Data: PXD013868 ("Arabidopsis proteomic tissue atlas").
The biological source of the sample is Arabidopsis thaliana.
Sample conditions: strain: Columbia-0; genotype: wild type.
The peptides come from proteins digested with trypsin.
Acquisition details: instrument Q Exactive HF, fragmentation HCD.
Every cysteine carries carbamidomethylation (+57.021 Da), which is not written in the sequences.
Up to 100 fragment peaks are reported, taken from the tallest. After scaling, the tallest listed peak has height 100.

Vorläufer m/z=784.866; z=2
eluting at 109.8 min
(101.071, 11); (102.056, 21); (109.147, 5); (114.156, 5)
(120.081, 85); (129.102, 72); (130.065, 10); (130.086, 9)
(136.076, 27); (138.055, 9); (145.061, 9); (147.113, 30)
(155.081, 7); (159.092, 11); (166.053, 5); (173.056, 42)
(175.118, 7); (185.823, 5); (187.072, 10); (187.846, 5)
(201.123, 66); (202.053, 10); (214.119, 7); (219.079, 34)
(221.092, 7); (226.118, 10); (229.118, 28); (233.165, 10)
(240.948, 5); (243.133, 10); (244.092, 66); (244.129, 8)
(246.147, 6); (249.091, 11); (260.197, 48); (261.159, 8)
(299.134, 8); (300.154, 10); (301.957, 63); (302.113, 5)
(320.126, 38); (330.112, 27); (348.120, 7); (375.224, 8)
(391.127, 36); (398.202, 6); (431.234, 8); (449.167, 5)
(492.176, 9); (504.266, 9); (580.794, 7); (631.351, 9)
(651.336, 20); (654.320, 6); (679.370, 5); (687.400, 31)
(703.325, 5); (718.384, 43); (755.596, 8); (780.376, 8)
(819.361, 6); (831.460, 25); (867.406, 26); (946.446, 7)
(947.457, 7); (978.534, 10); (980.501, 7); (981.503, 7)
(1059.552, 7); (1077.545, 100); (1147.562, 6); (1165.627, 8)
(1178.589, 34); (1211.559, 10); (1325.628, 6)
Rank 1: (+43.01)-EAM(+15.99)TPLSEFEDKL (90%)
Modifications: carbamylation on the N-terminus and oxidation on M3
Monoisotopic mass: 1567.7076 Da
Intensity explained: 43%
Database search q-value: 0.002
Source protein: Elongation factor 2 (LOS1, Q9ASR1)
Protein positions: 831-843
Organism: Arabidopsis thaliana
Residues the ladder does not order: K12-L13
Labelled peaks: 260.197 [y2] | 375.224 [y3] | 504.266 [y4] | 651.336 [y5] | 780.376 [y6] | 867.406 [y7] | 980.501 [y8] | 1077.545 [y9] | 1178.589 [y10] | 1325.628 [y11] | 173.056 [b1] | 244.092 [b2] | 391.127 [b3] | 492.176 [b4] | 580.794 [y10-H2O²⁺] | 145.061 [a1] | 320.126 [internal AM(+15.99)T] | 703.325 [internal PLSEFE] | 102.056 [E immonium] | 120.081 [F immonium] | 981.503 [y8 isotope]